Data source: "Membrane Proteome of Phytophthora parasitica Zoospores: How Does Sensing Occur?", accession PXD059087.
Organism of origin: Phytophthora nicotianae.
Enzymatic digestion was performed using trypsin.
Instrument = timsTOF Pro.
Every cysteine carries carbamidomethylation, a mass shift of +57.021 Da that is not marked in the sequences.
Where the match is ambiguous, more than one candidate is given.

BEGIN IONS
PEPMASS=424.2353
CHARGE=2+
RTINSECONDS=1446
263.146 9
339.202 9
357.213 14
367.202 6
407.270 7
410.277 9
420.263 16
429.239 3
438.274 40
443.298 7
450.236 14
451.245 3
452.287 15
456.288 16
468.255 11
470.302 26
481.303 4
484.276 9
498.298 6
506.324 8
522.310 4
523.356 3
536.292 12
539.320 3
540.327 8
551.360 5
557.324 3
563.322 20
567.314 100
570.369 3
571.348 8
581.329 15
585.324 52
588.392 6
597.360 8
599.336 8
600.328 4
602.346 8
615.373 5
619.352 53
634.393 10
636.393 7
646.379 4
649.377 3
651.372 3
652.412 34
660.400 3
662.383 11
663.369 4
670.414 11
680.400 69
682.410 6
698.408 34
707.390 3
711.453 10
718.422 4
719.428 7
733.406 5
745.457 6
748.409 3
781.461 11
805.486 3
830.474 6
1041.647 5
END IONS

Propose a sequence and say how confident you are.
EVKVELM
Confidence in the match: 99%

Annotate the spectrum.
567.314 → b5-H2O
680.400 → b6-H2O
619.352 → y5
585.324 → b5
438.274 → b4-H2O
698.408 → b6
470.302 → int(KVEL)
456.288 → b4
357.213 → b3
670.414 → a6
263.146 → y2
339.202 → b3-H2O
718.422 → y6